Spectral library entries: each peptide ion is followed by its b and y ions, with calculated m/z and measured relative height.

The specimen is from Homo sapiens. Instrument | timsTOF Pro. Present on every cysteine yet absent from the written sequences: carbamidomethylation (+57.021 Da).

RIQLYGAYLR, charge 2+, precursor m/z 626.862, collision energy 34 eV
398.25; 66 (b3)
579.32; 53 (y5)
674.40; 30 (b5)
731.42; 50 (b6)
742.39; 44 (y6)
802.46; 82 (b7)
855.47; 18 (y7)
965.52; 100 (b8)
983.53; 19 (y8)
1078.60; 25 (b9)
1096.61; 10 (y9)

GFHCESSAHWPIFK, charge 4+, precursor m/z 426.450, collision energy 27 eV
294.18; 39 (y2)
342.16; 54 (b3)
407.27; 28 (y3)
414.23; 31 (y6²⁺)
449.75; 26 (y7²⁺)
493.27; 35 (y8²⁺)
502.19; 41 (b4)
504.32; 100 (y4)
631.23; 5 (b5)
681.32; 37 (y11²⁺)
690.40; 45 (y5)
705.31; 25 (b12²⁺)
718.26; 5 (b6)
805.29; 6 (b7)
827.46; 29 (y6)
876.33; 5 (b8)

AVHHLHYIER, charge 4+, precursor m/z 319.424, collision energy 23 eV
308.17; 42 (b3)
359.19; 93 (y5²⁺)
417.25; 46 (y3)
445.23; 100 (b4)
580.31; 41 (y4)
717.37; 44 (y5)
830.45; 54 (y6)

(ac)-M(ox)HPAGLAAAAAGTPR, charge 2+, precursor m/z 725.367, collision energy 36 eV
272.17; 54 (y2)
327.11; 68 (b2)
373.22; 35 (y3)
424.16; 19 (b3)
430.24; 42 (y4)
495.20; 35 (b4)
501.28; 44 (y5)
552.22; 36 (b5)
572.32; 32 (y6)
643.35; 23 (y7)
665.31; 61 (b6)
714.39; 38 (y8)
736.34; 75 (b7)
785.43; 29 (y9)
955.53; 42 (y11)
1026.57; 34 (y12)
1077.51; 50 (b12)
1123.62; 100 (y13)